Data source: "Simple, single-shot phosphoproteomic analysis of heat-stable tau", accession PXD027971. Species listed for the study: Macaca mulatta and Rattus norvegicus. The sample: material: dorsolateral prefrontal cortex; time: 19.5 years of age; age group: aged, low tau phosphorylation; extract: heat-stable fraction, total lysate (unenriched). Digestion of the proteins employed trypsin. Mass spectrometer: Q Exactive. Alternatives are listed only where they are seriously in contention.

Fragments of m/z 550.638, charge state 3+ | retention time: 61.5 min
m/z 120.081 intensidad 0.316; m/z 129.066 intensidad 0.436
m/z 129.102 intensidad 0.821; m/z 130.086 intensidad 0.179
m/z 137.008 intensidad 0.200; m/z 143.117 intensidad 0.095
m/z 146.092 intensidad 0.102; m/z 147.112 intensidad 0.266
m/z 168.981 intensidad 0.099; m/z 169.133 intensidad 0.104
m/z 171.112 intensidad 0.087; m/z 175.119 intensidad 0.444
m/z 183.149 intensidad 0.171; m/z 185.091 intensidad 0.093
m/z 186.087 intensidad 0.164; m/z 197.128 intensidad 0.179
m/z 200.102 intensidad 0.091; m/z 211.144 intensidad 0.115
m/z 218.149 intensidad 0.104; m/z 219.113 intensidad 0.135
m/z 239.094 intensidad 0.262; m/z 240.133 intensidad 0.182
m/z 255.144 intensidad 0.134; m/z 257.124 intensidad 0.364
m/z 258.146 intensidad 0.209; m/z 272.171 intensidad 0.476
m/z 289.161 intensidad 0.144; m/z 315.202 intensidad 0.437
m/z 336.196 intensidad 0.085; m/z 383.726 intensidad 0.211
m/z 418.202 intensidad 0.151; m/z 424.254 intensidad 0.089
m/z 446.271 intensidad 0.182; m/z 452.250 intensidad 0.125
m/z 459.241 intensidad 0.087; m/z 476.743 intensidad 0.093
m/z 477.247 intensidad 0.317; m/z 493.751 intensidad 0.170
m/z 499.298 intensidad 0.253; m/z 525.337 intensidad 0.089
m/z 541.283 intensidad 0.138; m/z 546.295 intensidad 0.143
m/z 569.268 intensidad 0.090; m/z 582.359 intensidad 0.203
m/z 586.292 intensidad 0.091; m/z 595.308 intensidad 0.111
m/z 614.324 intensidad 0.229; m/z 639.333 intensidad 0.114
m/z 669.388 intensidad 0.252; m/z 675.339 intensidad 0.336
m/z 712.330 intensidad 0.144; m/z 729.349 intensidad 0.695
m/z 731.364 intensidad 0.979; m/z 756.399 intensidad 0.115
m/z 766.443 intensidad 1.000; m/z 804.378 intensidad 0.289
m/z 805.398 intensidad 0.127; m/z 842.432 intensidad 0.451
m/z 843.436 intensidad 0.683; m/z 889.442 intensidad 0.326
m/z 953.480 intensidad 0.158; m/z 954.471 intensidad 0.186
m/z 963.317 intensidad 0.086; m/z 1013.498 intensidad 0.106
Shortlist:
#1 QKGSQGLGQPSGPLPAK 99%
Modified residues: none | Chemical formula: C71H120N22O23 | Monoisotopic mass: 1648.8897 Da | Bond coverage: 9 of 16 | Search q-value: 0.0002
Fragment matches:
ion	m/z
b_2-H2O++	120.081
y_1-H2O	129.102
y_1-NH3	130.086
y_1	147.112
y_2	218.149
b_2-NH3	240.133
y_3	315.202
y_8++	383.726
int. PSGPL	452.250
y_5	525.337
b_6-NH3	569.268
y_6	582.359
b_6	586.292
y_7	669.388
b_8	756.399
y_8	766.443
Probably co-isolated: RLASTSDIEEKENR [z=3] - y_1 175.119, y_2 289.161, y_3 418.202, y_4 546.295, y_5 675.339, b_7 731.364, y_6 804.378